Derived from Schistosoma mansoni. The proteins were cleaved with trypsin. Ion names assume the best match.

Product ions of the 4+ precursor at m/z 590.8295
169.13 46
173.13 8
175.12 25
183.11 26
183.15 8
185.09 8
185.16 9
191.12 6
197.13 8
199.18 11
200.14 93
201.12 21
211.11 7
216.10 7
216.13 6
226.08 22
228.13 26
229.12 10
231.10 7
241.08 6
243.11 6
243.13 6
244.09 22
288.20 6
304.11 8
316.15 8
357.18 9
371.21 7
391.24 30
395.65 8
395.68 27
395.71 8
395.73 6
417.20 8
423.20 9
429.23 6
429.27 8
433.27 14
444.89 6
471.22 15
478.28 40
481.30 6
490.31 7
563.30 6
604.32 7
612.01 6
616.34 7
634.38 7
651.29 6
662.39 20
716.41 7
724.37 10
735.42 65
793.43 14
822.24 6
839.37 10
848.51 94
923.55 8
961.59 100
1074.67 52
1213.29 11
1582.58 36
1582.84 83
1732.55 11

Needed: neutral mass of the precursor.
From (m/z − 1.00728) × 4 we get 2359.289 Da.

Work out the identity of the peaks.
mz,ion
191.12,y3++
478.28,y4
634.38,y5
735.42,y6
848.51,y7
961.59,y8
481.30,y8++
1074.67,y9
228.13,b2
357.18,b3
471.22,b4
211.11,b2-NH3
724.37,b7-H2O
200.14,a2
201.12,internal-DI-CO
216.10,internal-EN-CO
226.08,internal-EN-H2O
229.12,internal-DI
243.13,internal-LE
244.09,internal-EN
304.11,internal-TSD
316.15,internal-SDI
417.20,internal-TSDI
429.23,internal-SDIL

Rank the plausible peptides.
  NLENIGTQTSDILLITRPPHK (99%)

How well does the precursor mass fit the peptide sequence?
A theoretical m/z of 590.8288 puts the error at +1.2 ppm.